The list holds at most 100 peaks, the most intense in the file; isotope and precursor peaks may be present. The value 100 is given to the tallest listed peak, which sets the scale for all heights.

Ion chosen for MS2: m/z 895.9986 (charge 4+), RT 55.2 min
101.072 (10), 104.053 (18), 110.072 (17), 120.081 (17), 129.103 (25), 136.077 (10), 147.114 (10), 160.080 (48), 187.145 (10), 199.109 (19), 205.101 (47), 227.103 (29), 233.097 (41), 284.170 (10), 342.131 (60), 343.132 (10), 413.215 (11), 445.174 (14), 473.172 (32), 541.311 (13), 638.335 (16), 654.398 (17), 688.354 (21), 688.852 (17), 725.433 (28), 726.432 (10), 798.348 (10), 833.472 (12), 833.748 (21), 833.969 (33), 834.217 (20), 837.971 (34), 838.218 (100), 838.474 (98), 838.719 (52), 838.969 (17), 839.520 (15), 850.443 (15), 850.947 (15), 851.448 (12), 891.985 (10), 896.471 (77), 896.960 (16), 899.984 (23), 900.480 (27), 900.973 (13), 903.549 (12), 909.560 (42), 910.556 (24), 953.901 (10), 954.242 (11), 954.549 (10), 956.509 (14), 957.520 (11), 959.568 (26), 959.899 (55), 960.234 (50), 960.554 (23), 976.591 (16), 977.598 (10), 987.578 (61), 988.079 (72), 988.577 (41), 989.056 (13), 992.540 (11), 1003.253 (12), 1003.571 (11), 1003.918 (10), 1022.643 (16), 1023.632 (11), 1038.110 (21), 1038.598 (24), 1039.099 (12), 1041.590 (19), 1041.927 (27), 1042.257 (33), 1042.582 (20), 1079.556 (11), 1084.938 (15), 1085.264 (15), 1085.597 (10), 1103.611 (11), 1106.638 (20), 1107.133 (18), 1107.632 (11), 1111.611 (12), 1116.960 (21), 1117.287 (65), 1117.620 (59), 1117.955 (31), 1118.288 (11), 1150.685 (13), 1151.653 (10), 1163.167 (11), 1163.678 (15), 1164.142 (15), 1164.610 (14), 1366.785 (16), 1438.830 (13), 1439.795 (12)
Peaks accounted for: y1 +K at 147.114; y2 +H at 284.170; y3 +E at 413.215; y4 +K at 541.311; y5 +L at 654.398; y6 +A at 725.433; y8 +AI at 909.560; y9 +I at 1022.643; y10 +Q at 1150.685; y12 +SE at 1366.785; y19²⁺ at 987.578; y20²⁺ +T at 1038.110; y21²⁺ +H at 1106.638; y22²⁺ +L at 1163.167; y27²⁺ at 1438.830; y27³⁺ at 959.568; y28³⁺ +M at 1003.253; y29³⁺ +D at 1041.590; y31³⁺ +PE at 1116.960; y31⁴⁺ at 837.971; b2 +MT at 233.097; y1-H2O at 129.103; a2 at 205.101; internal PED at 342.131; internal PEDM at 473.172; immonium Q at 101.072; immonium M at 104.053; immonium H at 110.072; internal PED isotope at 343.132; y6 isotope at 726.432; y31⁴⁺ isotope at 838.218; y31⁴⁺ 2nd isotope at 838.474; y31⁴⁺ 3rd isotope at 838.719; y8 isotope at 910.556; y27³⁺ isotope at 959.899; y27³⁺ 2nd isotope at 960.234; y19²⁺ isotope at 988.079; y19²⁺ 2nd isotope at 988.577; y29³⁺ isotope at 1041.927; y29³⁺ 2nd isotope at 1042.257; y29³⁺ 3rd isotope at 1042.582; y21²⁺ isotope at 1107.133; y21²⁺ 2nd isotope at 1107.632; y31³⁺ isotope at 1117.287; y31³⁺ 2nd isotope at 1117.620; y31³⁺ 3rd isotope at 1117.955; y22²⁺ isotope at 1163.678
Candidates, best first:
* MTPEDMPIDLILHTPGGLVLASEQIAIALKEHK - probable
Modifications: none | Chemical formula: C160H266N40O48S2 | Calculated mass: 3579.9045 Da | Bonds covered: 18 of 32 | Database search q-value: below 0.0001 | From protein: ClpP class serine protease (MMP0023, Q6M194) | Position in protein: 79-111 | Observed mass: 3579.965 Da | Order not fixed by the main ion series: M1-T2, P3-E4, P7-I11, P15-A21, S22-E23, A26-I27

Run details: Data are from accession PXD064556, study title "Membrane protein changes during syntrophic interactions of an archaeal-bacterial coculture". The study covers Nitratidesulfovibrio vulgaris str. Hildenborough and Methanococcus maripaludis S2. Proteolytic enzyme: trypsin. Spectra were acquired by HCD fragmentation; the instrument was Orbitrap Exploris 480.